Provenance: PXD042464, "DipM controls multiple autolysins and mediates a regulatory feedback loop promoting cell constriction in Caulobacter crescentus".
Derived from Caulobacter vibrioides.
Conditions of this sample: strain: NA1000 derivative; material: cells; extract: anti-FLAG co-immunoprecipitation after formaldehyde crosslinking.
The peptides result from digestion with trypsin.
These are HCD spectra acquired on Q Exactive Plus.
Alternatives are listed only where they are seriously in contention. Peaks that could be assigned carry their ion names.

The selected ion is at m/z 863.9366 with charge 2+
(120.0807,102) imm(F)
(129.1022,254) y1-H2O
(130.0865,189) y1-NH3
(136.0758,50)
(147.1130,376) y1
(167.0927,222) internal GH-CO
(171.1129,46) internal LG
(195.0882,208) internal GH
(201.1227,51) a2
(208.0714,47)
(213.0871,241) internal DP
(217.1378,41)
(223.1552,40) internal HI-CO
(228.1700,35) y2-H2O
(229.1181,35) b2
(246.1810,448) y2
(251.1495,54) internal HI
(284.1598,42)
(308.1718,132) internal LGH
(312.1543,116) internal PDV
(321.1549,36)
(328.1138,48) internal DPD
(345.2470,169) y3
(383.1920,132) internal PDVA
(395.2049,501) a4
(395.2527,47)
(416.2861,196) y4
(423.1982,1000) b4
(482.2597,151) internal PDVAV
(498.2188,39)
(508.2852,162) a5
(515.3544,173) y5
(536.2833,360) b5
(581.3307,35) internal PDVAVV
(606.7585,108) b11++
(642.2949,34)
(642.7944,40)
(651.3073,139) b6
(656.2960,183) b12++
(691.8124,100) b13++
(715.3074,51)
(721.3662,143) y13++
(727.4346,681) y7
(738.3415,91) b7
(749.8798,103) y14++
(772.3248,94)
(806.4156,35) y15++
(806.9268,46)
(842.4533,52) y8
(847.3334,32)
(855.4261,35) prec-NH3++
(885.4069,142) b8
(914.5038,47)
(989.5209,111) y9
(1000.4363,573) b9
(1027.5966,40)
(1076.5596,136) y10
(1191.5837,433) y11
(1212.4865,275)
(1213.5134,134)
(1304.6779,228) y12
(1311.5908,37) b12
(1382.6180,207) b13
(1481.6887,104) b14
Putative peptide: DLGHIDSFDPDVAVVK
Certainty: high, 99%
PTMs: none
Formula: C77H119N19O26
Theoretical neutral mass: 1725.8574 Da
Bond coverage: 14 of 15
Protein's organism: Caulobacter vibrioides
Precursor neutral mass: 1725.859 Da
Order taken from the database: P10-D11